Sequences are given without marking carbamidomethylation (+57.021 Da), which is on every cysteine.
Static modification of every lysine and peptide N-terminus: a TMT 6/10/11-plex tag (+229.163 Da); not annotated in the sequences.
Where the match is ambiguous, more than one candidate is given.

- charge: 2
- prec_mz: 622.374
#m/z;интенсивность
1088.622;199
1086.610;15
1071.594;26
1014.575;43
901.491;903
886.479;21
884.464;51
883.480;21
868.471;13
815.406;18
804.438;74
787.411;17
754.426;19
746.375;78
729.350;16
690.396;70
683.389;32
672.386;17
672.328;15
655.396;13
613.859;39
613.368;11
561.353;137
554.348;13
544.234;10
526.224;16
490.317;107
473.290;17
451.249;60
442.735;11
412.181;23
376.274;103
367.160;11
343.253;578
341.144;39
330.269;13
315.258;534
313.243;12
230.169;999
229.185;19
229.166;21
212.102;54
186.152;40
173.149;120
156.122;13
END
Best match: IPNEANK [0.99]
PTMs: only the fixed ones
Chemical formula: C49[13C]8H96N12[15N]2O16
Backbone bonds with an ion: 6 of 6
Source protein: Vitellogenin (NEMVEDRAFT_v1g205229, A7S177)
Species: Nematostella vectensis
Neutral mass: 1242.733 Da
Residues the ladder does not order: none
Assignments: {"internal PN": 212.10, "intact tag": 230.17, "a1": 315.26, "internal PNE": 341.14, "b1": 343.25, "y1": 376.27, "internal PNEA": 412.18, "y6-NH3++": 442.74, "y6++": 451.25, "y2-NH3": 473.29, "y2": 490.32, "internal PNEAN": 526.22, "b3": 554.35, "y3": 561.35, "prec-H2O++": 613.37, "prec-NH3++": 613.86, "a4": 655.40, "y4-H2O": 672.39, "b4": 683.39, "y4": 690.40, "b5": 754.43, "y5-NH3": 787.41, "y5": 804.44, "b6": 868.47, "y6-H2O": 883.48, "y6-NH3": 884.46, "y6": 901.49}

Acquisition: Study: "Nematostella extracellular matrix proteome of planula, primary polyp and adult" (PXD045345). Source species: Nematostella vectensis. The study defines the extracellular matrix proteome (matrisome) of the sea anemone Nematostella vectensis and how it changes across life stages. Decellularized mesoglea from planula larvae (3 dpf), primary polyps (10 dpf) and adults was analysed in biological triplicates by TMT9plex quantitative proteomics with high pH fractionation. The digestion used trypsin. The experiment used Q Exactive as its mass spectrometer.